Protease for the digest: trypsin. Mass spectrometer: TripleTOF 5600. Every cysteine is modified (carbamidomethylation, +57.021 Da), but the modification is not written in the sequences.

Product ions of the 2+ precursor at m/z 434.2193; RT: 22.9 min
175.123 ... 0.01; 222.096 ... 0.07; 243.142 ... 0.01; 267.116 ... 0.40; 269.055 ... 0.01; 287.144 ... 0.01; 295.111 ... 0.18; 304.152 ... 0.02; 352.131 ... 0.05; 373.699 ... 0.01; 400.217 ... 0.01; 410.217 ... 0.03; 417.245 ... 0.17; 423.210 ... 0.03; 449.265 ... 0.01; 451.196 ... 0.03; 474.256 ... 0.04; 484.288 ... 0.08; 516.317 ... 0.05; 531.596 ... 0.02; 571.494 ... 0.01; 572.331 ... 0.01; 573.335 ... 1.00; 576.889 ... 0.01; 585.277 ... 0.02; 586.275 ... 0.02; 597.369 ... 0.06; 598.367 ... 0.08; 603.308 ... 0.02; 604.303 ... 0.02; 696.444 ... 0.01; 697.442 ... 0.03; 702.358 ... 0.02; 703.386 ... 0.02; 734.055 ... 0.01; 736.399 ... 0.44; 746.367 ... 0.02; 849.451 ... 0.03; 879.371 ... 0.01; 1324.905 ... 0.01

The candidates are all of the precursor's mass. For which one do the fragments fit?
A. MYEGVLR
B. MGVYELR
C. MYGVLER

C, which is MYGVLER. b and y ions matched: 4 for A, 4 for B and 9 for C.

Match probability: 0.99
Peak assignments: y1 175.123 | a2 267.116 | y2-NH3 287.144 | b2 295.111 | y2 304.152 | b3 352.131 | y3-NH3 400.217 | y3 417.245 | a4 423.210 | b4 451.196 | y4 516.317 | y5 573.335 | y6 736.399